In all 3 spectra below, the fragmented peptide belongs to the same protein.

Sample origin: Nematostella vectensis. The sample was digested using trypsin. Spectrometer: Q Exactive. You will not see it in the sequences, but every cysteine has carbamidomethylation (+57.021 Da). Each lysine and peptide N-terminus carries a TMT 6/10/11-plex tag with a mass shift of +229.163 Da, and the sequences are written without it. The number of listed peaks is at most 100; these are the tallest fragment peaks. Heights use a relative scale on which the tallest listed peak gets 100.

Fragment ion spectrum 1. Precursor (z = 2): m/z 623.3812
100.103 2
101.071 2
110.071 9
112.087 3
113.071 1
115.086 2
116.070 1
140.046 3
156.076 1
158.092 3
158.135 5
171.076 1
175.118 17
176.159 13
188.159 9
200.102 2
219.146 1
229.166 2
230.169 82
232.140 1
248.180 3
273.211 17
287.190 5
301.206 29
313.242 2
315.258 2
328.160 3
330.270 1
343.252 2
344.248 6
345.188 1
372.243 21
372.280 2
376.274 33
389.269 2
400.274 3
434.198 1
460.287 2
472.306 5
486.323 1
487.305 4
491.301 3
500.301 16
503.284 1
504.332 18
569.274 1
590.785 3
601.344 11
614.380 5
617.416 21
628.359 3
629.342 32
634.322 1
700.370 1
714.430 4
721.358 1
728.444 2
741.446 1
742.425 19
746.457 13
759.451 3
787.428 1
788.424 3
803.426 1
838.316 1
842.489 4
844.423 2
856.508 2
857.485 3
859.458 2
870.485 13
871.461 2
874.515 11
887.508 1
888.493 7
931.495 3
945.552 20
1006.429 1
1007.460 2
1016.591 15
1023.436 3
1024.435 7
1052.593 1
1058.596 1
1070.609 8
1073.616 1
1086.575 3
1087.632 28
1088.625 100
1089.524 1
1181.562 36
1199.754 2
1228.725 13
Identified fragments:
| m/z | ion |
|---|---|
| 376.27 | y1 +K |
| 504.33 | y2 +Q |
| 617.42 | y3 +L |
| 746.46 | y4 +E |
| 874.52 | y5 +Q |
| 945.55 | y6 +A |
| 301.21 | b1 +A |
| 372.24 | b2 +A |
| 500.30 | b3 +Q |
| 629.34 | b4 +E |
| 742.43 | b5 +L |
| 870.49 | b6 +Q |
| 486.32 | y2-H2O |
| 487.31 | y2-NH3 |
| 728.44 | y4-H2O |
| 856.51 | y5-H2O |
| 857.49 | y5-NH3 |
| 273.21 | a1 |
| 344.25 | a2 |
| 472.31 | a3 |
| 601.34 | a4 |
| 714.43 | a5 |
| 842.49 | a6 |
| 614.38 | precursor-H2O 2+ |
| 101.07 | immonium Q |
| 230.17 | intact tag |
Peptide: AAQELQK, 99%

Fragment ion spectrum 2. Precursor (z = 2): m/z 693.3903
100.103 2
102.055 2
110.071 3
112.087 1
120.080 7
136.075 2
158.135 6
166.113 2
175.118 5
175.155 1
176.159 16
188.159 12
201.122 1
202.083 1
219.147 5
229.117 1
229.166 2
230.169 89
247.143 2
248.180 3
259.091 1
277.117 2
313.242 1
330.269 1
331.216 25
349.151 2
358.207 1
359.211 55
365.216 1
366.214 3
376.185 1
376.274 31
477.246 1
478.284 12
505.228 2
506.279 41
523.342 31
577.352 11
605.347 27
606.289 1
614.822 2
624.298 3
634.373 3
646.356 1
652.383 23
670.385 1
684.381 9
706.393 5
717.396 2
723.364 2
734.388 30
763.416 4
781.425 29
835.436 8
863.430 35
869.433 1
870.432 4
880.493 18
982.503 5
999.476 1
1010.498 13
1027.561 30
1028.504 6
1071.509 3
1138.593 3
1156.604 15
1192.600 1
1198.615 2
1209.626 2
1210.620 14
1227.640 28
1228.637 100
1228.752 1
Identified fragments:
| m/z | ion |
|---|---|
| 376.27 | y1 +K |
| 523.34 | y2 +F |
| 652.38 | y3 +E |
| 781.43 | y4 +E |
| 880.49 | y5 +V |
| 1027.56 | y6 +F |
| 359.21 | b1 +E |
| 506.28 | b2 +F |
| 605.35 | b3 +V |
| 734.39 | b4 +E |
| 863.43 | b5 +E |
| 1010.50 | b6 +F |
| 634.37 | y3-H2O |
| 763.42 | y4-H2O |
| 331.22 | a1 |
| 478.28 | a2 |
| 577.35 | a3 |
| 706.39 | a4 |
| 835.44 | a5 |
| 982.50 | a6 |
| 684.38 | precursor-H2O 2+ |
| 201.12 | internal VE-CO |
| 219.15 | internal FV-CO |
| 229.12 | internal VE |
| 247.14 | internal FV |
| 259.09 | internal EE |
| 277.12 | internal EF |
| 376.19 | internal FVE |
| 505.23 | internal FVEE |
| 102.06 | immonium E |
| 120.08 | immonium F |
| 230.17 | intact tag |
Peptide: EFVEEFK, 99%

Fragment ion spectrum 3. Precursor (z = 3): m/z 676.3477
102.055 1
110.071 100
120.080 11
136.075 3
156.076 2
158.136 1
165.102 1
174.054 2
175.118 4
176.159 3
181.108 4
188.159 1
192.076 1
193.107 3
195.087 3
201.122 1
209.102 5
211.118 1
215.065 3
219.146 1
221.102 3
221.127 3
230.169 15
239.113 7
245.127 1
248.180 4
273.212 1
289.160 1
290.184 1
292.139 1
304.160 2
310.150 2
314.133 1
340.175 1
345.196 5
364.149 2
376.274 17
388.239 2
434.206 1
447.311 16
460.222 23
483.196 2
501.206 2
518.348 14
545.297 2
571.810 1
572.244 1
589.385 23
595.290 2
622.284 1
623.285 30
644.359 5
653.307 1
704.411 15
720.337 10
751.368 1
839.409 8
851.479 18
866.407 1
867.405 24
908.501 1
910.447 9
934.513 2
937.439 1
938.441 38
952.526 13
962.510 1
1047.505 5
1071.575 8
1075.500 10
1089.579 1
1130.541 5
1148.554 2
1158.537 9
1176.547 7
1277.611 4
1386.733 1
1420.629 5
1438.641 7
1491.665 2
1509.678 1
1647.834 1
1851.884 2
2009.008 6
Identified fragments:
| m/z | ion |
|---|---|
| 376.27 | y1 +K |
| 447.31 | y2 +A |
| 518.35 | y3 +A |
| 589.39 | y4 +A |
| 704.41 | y5 +D |
| 851.48 | y6 +F |
| 952.53 | y7 +T |
| 1089.58 | y8 +H |
| 545.30 | y8 2+ |
| 345.20 | b1 +D |
| 460.22 | b2 +D |
| 623.29 | b3 +Y |
| 720.34 | b4 +P |
| 867.41 | b5 +F |
| 938.44 | b6 +A |
| 1075.50 | b7 +H |
| 1176.55 | b8 +T |
| 1438.64 | b10 +FD |
| 1509.68 | b11 +A |
| 934.51 | y7-H2O |
| 1071.58 | y8-H2O |
| 571.81 | y9-H2O 2+ |
| 1386.73 | y11-H2O |
| 1158.54 | b8-H2O |
| 653.31 | b9-H2O 2+ |
| 1420.63 | b10-H2O |
| 1491.67 | b11-H2O |
| 595.29 | a3 |
| 839.41 | a5 |
| 910.45 | a6 |
| 1047.51 | a7 |
| 1148.55 | a8 |
| 181.11 | internal AH-CO |
| 209.10 | internal AH |
| 211.12 | internal HT-CO |
| 221.10 | internal HT-H2O |
| 239.11 | internal HT |
| 245.13 | internal PF |
| 292.14 | internal AHT-H2O |
| 310.15 | internal AHT |
| 364.15 | internal TFD |
| 501.21 | internal HTFD |
| 110.07 | immonium H |
| 120.08 | immonium F |
| 136.08 | immonium Y |
| 230.17 | intact tag |
Peptide: DDYPFAHTFDAAAK, 99%

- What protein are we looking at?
  Protein disulfide-isomerase (NEMVEDRAFT_v1g193399, A7STM8).

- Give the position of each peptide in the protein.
  AAQELQK (218-224), DDYPFAHTFDAAAK (331-344), EFVEEFK (500-506).

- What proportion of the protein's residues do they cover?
  They cover 4% of the protein, 28 of its 646 residues.